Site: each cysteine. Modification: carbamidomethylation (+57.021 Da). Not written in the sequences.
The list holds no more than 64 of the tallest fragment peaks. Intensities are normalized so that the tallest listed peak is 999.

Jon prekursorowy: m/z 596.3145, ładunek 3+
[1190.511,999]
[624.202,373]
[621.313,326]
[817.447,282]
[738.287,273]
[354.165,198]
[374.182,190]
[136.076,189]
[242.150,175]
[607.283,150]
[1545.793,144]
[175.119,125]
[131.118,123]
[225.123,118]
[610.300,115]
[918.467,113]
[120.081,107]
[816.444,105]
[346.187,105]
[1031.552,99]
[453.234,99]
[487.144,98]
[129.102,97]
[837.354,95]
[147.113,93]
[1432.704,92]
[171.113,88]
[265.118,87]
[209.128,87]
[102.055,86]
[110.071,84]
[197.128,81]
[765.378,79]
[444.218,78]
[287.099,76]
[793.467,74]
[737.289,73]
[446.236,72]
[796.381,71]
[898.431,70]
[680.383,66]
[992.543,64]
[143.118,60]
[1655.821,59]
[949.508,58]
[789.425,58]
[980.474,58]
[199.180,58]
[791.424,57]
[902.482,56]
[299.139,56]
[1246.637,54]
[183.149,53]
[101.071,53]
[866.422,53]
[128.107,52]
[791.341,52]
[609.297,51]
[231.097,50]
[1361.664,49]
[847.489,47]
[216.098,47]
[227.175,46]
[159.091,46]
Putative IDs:
* LQLADSQLETYHQIK: 99%
Modified residues: none | Molecular formula: C79H127N21O26 | Mass error: -2.5 ppm | Cleavages seen: 8 of 14 | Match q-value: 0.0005 | Order not fixed by the main ion series: L1-Q2, S6-Q7, T10-I14
Peak identities:
* 101.071 = Imm-Q
* 102.055 = Imm-E
* 110.071 = Imm-H
* 129.102 = y1-H2O
* 136.076 = Imm-Y
* 147.113 = y1
* 225.123 = b2-NH3
* 242.150 = b2
* 789.425 = y6
* 918.467 = y7
* 1031.552 = y8
* 1246.637 = y10
* 1361.664 = y11
* 1432.704 = y12
* 1545.793 = y13

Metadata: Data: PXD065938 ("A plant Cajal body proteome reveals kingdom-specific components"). The sample is from Nicotiana benthamiana. Recorded for this sample: material: leaf nuclear fractions and isolated Cajal bodies; extract: fluorescence-activated sorted nuclei and particles, crosslink reversed; method: label-free, Orbitrap Exploris 480, top20 HCD; pooled peak list. Digestion: trypsin. Note that fragments of known charge are reported as if singly charged.